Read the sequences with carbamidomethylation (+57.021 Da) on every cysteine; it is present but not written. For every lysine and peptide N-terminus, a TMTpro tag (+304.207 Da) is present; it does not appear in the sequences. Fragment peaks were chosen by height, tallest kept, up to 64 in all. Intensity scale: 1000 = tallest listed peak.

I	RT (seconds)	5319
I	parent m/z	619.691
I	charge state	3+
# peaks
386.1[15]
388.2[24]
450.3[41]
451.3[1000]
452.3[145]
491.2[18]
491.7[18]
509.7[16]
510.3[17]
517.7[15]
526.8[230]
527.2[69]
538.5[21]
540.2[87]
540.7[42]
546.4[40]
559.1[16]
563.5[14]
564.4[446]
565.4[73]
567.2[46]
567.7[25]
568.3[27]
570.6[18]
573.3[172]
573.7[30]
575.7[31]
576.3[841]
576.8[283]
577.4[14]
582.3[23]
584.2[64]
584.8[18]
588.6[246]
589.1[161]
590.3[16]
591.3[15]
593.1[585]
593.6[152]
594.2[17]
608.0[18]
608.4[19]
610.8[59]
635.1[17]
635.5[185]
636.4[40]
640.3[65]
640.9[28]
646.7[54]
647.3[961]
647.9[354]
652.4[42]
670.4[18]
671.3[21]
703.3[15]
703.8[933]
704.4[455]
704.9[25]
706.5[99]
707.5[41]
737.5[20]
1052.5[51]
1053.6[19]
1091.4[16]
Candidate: EGVFDEAVAAIK
How sure: 99%
Close rivals: none
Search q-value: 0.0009; From protein: Radical SAM protein required for addition of adenosine to hopane skeleton, HpnH (KY5_7139, A0A291QKV4); Location: 145-156
Peaks accounted for: 451.3: y1, 452.3: y1 M+1, 526.8: b7 2+, 546.4: y2-H2O, 564.4: y2, 565.4: y2 M+1, 576.3: b8 2+, 635.5: y3, 636.4: y3 M+1, 647.3: b10 2+, 703.8: b11 2+, 706.5: y4, 707.5: y4 M+1, 1052.5: b7, 1053.6: b7 M+1

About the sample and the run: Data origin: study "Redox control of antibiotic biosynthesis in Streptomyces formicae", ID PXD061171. Organism: Streptomyces formicae. Experimental condition: material: whole-cell biomass; medium: SFM agar; time: 5 days growth. Digest: trypsin. Instrument: Orbitrap Eclipse, CID. Fragment m/z values are accurate only to about 0.5.